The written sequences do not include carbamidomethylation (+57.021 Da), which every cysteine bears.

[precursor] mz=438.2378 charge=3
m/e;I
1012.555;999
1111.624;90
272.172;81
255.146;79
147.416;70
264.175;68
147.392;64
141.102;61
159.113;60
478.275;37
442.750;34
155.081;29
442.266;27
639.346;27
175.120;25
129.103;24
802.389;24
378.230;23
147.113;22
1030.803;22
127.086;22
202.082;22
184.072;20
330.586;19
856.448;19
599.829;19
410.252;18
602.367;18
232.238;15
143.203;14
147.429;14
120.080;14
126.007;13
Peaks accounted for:
y_1: 175.120
b_3-H2O: 184.072
b_3: 202.082
y_2-NH3: 255.146
y_4(2+): 264.175
y_2: 272.172
y_6(2+): 378.230
y_7(2+): 442.750
y_8(2+): 478.275
y_11(2+): 599.829
y_9: 1012.555
y_10: 1111.624
Peptide: GGSVGAEVEVRPR
Estimated probability: 0.99
Formula: C54H93N19O19 | Mass error: +1.6 ppm | Share of listed intensity explained: 72% | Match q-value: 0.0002 | Protein: Telomerase-binding protein EST1A isoform X1 (LOC113506987, A0A7E5WZL5) | Observed mass: 1311.692 Da | Order not shown by the fragments: V8-E9, V10-R11

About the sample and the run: The study's record names Spodoptera frugiperda and Trichoplusia ni. Recorded for this sample: strain: High Five; material: cells; extract: tryptic peptides, high pH reversed-phase prefractionated; method: MaxQuant Andromeda peak list, HCD FTMS. Peptides were generated by digestion with trypsin. Where isotope peaks gave a fragment's charge, it was converted to its singly charged m/z.